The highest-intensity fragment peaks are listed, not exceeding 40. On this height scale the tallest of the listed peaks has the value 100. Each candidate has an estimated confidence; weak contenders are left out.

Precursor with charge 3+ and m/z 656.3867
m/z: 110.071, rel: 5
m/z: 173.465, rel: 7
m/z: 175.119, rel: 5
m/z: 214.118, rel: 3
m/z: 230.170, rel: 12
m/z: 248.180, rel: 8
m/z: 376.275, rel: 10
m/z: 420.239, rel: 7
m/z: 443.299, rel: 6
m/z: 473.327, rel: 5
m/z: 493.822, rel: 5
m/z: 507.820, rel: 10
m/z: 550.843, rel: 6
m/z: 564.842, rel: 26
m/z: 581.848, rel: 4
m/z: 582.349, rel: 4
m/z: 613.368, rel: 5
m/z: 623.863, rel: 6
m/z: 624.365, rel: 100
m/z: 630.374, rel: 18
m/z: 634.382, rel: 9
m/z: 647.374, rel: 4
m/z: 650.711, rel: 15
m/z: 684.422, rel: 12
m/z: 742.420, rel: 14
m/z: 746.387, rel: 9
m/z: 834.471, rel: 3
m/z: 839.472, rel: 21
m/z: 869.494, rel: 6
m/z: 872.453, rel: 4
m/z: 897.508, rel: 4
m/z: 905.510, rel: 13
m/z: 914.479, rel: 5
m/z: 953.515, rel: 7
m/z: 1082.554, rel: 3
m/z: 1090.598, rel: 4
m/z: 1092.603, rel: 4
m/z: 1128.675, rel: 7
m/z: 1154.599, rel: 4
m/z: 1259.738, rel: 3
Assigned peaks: nothing assigned
Best candidate: unassigned
Measured neutral mass: 1966.138 Da

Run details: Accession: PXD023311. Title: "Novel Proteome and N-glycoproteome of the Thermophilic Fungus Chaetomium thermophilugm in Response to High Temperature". Organism: Thermochaetoides thermophila. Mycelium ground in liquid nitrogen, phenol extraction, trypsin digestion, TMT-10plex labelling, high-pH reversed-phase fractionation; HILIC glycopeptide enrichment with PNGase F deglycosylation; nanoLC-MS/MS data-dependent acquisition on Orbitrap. Experimental condition: strain: CGMCC 3.17990; material: mycelium; medium: CCM medium; time: 3 days growth; temperature: 30, 50 and 55 °C mixed in one TMT set; fraction: 13. Proteins were digested with trypsin. The peptide ions were fragmented by HCD; the mass spectrometer was Q Exactive Plus.